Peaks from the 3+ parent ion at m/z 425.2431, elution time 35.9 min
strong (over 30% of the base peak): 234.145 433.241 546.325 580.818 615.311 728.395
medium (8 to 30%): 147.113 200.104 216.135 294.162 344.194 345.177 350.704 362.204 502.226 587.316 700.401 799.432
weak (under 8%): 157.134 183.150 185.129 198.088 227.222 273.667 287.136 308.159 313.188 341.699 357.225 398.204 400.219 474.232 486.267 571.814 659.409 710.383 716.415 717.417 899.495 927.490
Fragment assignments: y1 +K at 147.11; y2 +S at 234.15; y3 +Q at 362.20; y4 +A at 433.24; y5 +L at 546.33; y5^2 at 273.67; y6 +I at 659.41; y10^2 at 580.82; b3 +LSR at 357.23; b4 +E at 486.27; b5 +E at 615.31; b5^2 at 308.16; b6 +I at 728.40; y2-H2O at 216.14; y3-H2O at 344.19; y3-NH3 at 345.18; y10-H2O^2 at 571.81; b6-H2O at 710.38; a5 at 587.32; a6 at 700.40; int. LA-CO at 157.13; int. LA at 185.13; int. AQ at 200.10; int. AQS at 287.14; int. LAQ at 313.19; int. LAQS at 400.22; int. SREE at 502.23
Top hit: LSREEILAQSK
Assignment confidence: firm
Elemental formula: C54H96N16O19
Precursor mass error: +2.9 ppm
Share of listed intensity explained: 85%
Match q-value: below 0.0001
Protein: Myosin-9 isoform X1 (myh9b, A0AC58J082)
Protein positions: 1662-1672
Observed mass: 1272.707 Da
Residues the ladder does not order: S2-R3

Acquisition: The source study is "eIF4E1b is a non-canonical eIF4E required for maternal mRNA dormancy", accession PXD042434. Sample organism: Danio rerio. Protein digestion was performed with trypsin. The data were collected using HCD fragmentation.